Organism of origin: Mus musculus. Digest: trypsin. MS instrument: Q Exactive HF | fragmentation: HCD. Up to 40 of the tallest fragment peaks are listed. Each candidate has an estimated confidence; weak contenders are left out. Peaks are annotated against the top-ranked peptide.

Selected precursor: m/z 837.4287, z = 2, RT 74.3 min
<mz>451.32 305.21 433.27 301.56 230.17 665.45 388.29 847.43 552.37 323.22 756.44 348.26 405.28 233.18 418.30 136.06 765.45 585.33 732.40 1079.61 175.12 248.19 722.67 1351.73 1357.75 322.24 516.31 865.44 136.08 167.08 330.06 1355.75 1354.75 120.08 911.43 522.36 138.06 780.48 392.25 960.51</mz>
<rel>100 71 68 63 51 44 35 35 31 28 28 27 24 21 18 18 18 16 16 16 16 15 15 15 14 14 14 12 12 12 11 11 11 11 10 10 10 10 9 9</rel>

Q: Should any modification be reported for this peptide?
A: Yes, record a TMTpro tag on the N-terminus, oxidation on M2, phosphorylation on S3 and a TMTpro tag on K8.

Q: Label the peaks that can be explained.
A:
451.32 → y1 +K[+304.2071]
552.37 → y2 +T
665.45 → y3 +L
780.48 → y4 +D
433.27 → b1 +[+304.2071]-Q
516.31 → b2-CH4SO
911.43 → b5-H3PO4
405.28 → a1
120.08 → F immonium
305.21 → tag ion

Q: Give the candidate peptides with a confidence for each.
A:
1. [+304.2071]-QM[+15.9949]S[+79.9663]FDLTK[+304.2071]: very high, 99%

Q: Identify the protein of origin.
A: Kinase D-interacting substrate of 220 kDa (Kidins220, E9Q9B7), residues 916 to 923; the same sequence is also encoded elsewhere (other genes: 1).

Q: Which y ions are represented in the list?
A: y1, y2, y3 and y4.